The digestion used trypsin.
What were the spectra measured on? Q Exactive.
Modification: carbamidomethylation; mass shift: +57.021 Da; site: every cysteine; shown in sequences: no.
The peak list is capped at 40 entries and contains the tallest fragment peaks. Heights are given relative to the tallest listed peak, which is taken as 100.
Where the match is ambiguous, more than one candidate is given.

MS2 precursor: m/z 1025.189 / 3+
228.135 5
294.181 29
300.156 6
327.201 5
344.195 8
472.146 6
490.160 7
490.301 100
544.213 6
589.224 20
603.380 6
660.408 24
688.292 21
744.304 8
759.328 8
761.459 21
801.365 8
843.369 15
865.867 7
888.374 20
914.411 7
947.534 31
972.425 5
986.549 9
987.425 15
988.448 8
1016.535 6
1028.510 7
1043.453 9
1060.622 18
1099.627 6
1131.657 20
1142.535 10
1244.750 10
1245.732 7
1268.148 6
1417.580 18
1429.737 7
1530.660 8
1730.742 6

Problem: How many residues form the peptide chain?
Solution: 29 amino acid residues.

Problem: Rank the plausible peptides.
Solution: AGDMDVVAEVGDEEIAEVLAIWTGIPVFK
Reliability: 99%

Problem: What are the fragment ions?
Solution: y2 = 294.181, VAE internal = 300.156, PVF internal = 344.195, b5-H2O = 472.146, b5 = 490.160, y4 = 490.301, b6 = 589.224, y5 = 603.380, y6 = 660.408, b7 = 688.292, b8 = 759.328, y7 = 761.459, b9 = 888.374, y8 = 947.534, y9 = 1060.622, y10 = 1131.657, y11 = 1244.750, b14 = 1417.580, b15 = 1530.660, b17 = 1730.742

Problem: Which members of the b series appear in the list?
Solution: b5, b6, b7, b8, b9, b14, b15 and b17.

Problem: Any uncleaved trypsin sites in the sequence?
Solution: Missed cleavages: none.

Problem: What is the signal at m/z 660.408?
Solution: The peak at m/z 660.408 comes from y6, that is, the last 6 residues (GIPVFK), charge 1+.